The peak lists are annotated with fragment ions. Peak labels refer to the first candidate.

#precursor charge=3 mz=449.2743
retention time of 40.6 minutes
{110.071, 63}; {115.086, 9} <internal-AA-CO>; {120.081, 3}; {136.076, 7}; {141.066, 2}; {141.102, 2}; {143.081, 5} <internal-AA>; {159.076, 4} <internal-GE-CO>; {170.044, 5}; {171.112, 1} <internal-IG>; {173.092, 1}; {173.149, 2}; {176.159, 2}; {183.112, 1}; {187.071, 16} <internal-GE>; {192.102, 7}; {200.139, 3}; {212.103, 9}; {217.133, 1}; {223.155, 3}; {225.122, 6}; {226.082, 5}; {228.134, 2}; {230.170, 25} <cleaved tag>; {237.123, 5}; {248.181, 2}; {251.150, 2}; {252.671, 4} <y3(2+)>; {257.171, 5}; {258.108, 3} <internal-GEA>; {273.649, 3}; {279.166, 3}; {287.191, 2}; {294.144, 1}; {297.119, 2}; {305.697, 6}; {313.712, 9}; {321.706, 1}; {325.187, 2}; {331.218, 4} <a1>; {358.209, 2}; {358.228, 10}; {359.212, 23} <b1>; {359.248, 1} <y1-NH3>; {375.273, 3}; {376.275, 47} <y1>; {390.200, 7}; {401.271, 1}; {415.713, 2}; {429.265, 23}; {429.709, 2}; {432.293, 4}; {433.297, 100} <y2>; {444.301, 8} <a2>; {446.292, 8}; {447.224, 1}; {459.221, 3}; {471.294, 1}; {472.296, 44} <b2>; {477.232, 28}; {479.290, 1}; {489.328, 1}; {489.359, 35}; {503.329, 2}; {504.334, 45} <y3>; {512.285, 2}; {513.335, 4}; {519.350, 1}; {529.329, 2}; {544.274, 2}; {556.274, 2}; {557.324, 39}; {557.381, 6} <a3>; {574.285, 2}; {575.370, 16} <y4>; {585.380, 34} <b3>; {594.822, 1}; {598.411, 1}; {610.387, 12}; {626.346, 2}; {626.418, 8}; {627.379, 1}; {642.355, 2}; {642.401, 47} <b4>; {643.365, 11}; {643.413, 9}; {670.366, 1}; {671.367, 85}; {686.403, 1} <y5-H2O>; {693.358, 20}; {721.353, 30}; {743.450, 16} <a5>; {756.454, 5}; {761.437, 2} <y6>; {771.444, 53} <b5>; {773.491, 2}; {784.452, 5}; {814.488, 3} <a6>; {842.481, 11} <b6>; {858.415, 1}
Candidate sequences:
* (tmt)-ELIGEAAGK(tmt) 99%
Formula: C54[13C]8H106N12[15N]2O18; Precursor error: -0.6 ppm; Intensity explained: 49%; Backbone bonds with an ion: 8 of 8; Protein match: Argininosuccinate lyase (Asl, Q91YI0); Taxon: Mus musculus; Measured neutral mass: 1344.801 Da
Further peaks fit a co-eluting peptide: (tmt)-C(cam)SPFHLK(tmt), 3+, precursor 449.59. Ions: b2 477.232, y2 489.359, b3 574.285, y3 626.418, b4 721.353, y4 773.491, b5 858.415

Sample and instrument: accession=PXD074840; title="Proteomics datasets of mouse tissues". The sample derives from Mus musculus. Sample details: strain: C57BL/6N; sex: male and female mixed in TMT set. The protease here was trypsin. The fragmentation method was HCD, and the measurements were made on Orbitrap Exploris 240.